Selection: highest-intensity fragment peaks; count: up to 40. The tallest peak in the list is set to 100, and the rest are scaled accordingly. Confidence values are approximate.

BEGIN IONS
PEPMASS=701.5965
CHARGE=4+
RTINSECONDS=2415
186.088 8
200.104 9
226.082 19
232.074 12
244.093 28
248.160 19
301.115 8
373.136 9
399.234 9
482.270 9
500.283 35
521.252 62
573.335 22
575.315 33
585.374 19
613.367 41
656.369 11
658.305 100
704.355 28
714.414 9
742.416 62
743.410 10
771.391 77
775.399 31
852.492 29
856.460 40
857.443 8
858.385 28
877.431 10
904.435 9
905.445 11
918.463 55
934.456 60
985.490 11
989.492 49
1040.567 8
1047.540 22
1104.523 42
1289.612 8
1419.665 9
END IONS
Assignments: 248.160 = y2 +TK, 877.431 = y7, 934.456 = y8 +G, 1047.540 = y9 +I, 1419.665 = y12 +DEQ, 399.234 = b3 +RIE, 500.283 = b4 +T, 613.367 = b5 +L, 742.416 = b6 +E, 856.460 = b7 +N, 985.490 = b8 +E, 482.270 = b4-18, 585.374 = a5, 714.414 = a6, 373.136 = int ENE
Match: RIETLENESAQLDEQIGSQREETK (prob. 0.90)
Modifications: none; Precursor error: -2.2 ppm; Explained intensity: 34%; Bond coverage: 11 of 23; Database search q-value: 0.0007; Protein match: BRE1 E3 ubiquitin ligase (LMXM_32_0590, E9B3P0); Location: 187-210; Taxon: Leishmania mexicana; Measured neutral mass: 2802.357 Da; Residues whose order the peaks leave open: R1-E3, S9-L12, D13-Q15, S18-E22, T23-K24

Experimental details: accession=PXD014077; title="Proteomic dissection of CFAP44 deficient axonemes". Species: Leishmania mexicana MHOM/GT/2001/U1103. Sample conditions: strain: MHOM/GT/2001/U1103 Cas9 T7; material: flagellar skeletons (axonemes) of promastigotes; genotype: parental (Cas9 T7); extract: detergent- and salt-insoluble flagellar skeleton fraction. Proteins were proteolysed with trypsin. Acquisition details: instrument Q Exactive, fragmentation HCD.